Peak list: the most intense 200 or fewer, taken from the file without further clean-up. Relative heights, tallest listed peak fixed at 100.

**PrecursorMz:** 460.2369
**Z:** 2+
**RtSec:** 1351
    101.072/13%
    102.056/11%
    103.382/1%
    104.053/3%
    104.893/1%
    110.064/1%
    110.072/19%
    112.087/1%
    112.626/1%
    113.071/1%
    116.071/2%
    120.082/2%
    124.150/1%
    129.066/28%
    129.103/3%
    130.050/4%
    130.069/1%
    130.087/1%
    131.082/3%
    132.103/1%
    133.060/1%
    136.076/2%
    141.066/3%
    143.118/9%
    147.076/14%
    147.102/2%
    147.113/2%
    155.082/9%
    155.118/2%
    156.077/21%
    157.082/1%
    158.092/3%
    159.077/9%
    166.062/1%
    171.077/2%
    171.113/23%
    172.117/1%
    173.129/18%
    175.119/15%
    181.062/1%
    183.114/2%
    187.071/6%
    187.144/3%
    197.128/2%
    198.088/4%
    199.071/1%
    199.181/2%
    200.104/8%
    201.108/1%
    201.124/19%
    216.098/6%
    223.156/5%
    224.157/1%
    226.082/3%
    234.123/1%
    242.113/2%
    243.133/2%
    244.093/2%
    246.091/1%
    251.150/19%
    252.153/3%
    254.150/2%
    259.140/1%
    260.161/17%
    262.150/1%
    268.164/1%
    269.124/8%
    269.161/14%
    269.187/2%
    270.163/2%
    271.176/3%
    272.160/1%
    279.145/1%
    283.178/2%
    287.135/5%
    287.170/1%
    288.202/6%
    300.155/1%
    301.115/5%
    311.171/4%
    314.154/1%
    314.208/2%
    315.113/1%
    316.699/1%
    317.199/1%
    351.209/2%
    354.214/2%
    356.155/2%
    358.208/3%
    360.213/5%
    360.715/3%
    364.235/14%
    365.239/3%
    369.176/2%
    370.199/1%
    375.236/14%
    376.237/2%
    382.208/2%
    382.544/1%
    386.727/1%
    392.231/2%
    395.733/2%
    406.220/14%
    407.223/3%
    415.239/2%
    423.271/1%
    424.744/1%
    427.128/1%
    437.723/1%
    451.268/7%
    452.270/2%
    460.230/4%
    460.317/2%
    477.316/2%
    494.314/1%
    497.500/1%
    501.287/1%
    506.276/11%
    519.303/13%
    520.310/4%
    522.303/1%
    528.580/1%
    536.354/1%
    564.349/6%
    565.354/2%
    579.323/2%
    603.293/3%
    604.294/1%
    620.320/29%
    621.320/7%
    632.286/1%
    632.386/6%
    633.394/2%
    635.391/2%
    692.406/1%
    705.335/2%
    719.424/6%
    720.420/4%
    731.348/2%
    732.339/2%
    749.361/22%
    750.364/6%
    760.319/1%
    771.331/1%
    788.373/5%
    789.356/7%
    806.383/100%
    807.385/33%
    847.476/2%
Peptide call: IGENMSLR
Estimated confidence: 0.99
Runners-up: nothing close
Elemental formula: C37H66N12O13S
Share of listed intensity explained: 41%
Bond coverage: 7 of 7
Measured neutral mass: 918.459 Da
Residues whose order the peaks leave open: none
Peaks accounted for: y1 at 175.119, y2 at 288.202, y3 at 375.236, y4 at 506.276, y5 at 620.320, y6 at 749.361, y7 at 806.383, b2 at 171.113, b3 at 300.155, y1-17 at 158.092, y2-17 at 271.176, y3-17 at 358.208, y5-17 at 603.293, y6-18 at 731.348, y6-17 at 732.339, y7-18 at 788.373, y7-17 at 789.356, a2 at 143.118, a3 at 272.160, int GEN at 301.115, Imm-E at 102.056, Imm-M at 104.053, Imm-R-17 at 112.087, b2 iso1 at 172.117, y3 iso1 at 376.237, y5-17 iso1 at 604.294, y5 iso1 at 621.320, y6 iso1 at 750.364, y7 iso1 at 807.385

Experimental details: The proteins were cleaved with trypsin. Fragmentation by HCD; spectra measured on Q Exactive HF.